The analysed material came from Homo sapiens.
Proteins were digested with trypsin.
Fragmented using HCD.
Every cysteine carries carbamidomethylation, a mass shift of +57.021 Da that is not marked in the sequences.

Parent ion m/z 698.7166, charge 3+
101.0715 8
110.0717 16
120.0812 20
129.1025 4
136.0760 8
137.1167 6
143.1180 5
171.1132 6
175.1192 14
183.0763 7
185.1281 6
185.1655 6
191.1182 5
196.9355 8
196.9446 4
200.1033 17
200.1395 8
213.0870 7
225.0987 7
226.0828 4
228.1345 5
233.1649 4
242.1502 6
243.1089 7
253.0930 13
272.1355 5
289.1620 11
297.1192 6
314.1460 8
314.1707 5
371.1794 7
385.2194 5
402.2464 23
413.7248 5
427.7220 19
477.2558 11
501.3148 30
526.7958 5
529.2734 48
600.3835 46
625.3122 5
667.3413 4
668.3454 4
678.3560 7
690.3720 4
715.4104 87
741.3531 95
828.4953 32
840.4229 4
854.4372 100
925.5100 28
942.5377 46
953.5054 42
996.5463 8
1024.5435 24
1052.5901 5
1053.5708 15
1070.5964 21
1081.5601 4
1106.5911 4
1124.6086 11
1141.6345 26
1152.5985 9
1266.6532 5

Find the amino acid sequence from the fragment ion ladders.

Precursor m/z 698.7166 at 3+ works out to 2093.128 Da neutral mass.

y series from the C-terminal end, starting value H2O + H+ (19.018):
y1 175.1192: +156.1014 = R
y2 289.1620: +114.0428 = N
y3 402.2464: +113.0844 = L/I
y4 501.3148: +99.0684 = V
y5 600.3835: +99.0687 = V
y6 715.4104: +115.0269 = D
y7 828.4953: +113.0849 = L/I
y8 942.5377: +114.0424 = N
y9 1070.5964: +128.0587 = Q
y10 1141.6345: +71.0381 = A
Between the last y ion and the whole peptide (MH+): 952.50 = an unresolved gap

b ions: N-terminus first, starting mass one proton (1.007):
b2 171.1132: +170.1059 = a mass that would fit A + V, or G + L/I
b 529.2734: +358.1602 = an unresolved gap
b 741.3531: +212.0797 = a mass that would fit D + P
b 854.4372: +113.0841 = L/I
b 953.5054: +99.0682 = V
b 1024.5435: +71.0381 = A
b 1152.5985: +128.0550 = Q
b 1266.6532: +114.0547 = N

That gives <170.1059><358.1602><212.0797>LVAQNLDVVLNR; these steps do not settle the rest. Mass does not tell L from I, so L stands for either.

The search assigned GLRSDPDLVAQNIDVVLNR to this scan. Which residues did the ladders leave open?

- GL: calculated 170.106, observed 170.1059
- RSD: calculated 358.160, observed 358.1602
- PD: calculated 212.080, observed 212.0797
Calculated mass 2093.123 Da; observed 2093.128 Da.

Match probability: 99%
Explained peaks:
imm Q: 101.0715
a2: 143.1180
b2: 171.1132
y1: 175.1192
int(AQ): 200.1033
int(NI-CO): 200.1395
int(DP): 213.0870
int(NI): 228.1345
int(QN): 243.1089
y2-NH3: 272.1355
y2: 289.1620
int(AQN): 314.1460
int(DVV): 314.1707
b7++: 371.1794
y3-NH3: 385.2194
y3: 402.2464
b8++: 427.7220
b9++: 477.2558
y4: 501.3148
y9-H2O++: 526.7958
b5: 529.2734
y5: 600.3835
b12-NH3++: 625.3122
b13++: 690.3720
y6: 715.4104
b7: 741.3531
y7: 828.4953
b8: 854.4372
y8-NH3: 925.5100
y8: 942.5377
b9: 953.5054
a10: 996.5463
b10: 1024.5435
y9-H2O: 1052.5901
y9-NH3: 1053.5708
y9: 1070.5964
y10-NH3: 1124.6086
y10: 1141.6345
b11: 1152.5985
b12: 1266.6532